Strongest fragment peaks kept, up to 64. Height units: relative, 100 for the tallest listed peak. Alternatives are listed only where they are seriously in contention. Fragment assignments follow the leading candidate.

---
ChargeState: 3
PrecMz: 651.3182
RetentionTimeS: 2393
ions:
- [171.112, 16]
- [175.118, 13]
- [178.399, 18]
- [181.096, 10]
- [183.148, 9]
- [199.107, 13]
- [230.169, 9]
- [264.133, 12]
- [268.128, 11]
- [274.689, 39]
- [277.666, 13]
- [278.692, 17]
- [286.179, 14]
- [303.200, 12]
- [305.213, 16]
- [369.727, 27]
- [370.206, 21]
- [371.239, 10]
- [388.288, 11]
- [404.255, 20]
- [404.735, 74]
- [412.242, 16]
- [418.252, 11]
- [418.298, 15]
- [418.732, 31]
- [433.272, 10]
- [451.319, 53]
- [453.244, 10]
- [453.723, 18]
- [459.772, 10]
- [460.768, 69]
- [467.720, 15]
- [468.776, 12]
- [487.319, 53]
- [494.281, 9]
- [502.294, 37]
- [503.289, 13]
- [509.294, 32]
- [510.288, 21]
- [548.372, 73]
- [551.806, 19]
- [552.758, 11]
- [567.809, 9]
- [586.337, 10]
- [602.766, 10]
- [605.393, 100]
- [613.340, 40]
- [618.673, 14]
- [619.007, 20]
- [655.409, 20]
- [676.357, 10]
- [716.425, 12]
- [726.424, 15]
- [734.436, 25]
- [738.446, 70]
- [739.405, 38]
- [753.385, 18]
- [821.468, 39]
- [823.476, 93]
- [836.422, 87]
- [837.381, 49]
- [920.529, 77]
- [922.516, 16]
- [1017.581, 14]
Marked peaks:
ion	m/z
y1	175.118
cleaved tag	305.213
y3	371.239
y9 2+	412.242
b1	433.272
int. PLGGGA	453.244
y10 2+	460.768
b2-H3PO4	502.294
y11 2+	509.294
y7	613.340
y8	726.424
y9	823.476
b5-H3PO4	837.381
y10	920.529
y11	1017.581
Top hit: (tmtpro)-QS(ph)PAS(ph)PPPLGGGAPVR (very strong, 99%)
Modified residues: a TMTpro tag on the N-terminus, phosphorylation on S2 and phosphorylation on S5; Elemental formula: C73[13C]7H133N21[15N]2O29P2; Precursor mass error: +1.9 ppm; Protein match: Protein scribble homolog (SCRIB, Q14160); Protein's organism: Homo sapiens

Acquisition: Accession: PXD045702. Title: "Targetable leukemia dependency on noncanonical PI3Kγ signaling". Sample organism: Homo sapiens. Sample conditions: extract: phosphopeptide enrichment (Fe-NTA). Protease: trypsin. These are HCD spectra acquired on Orbitrap Fusion Lumos.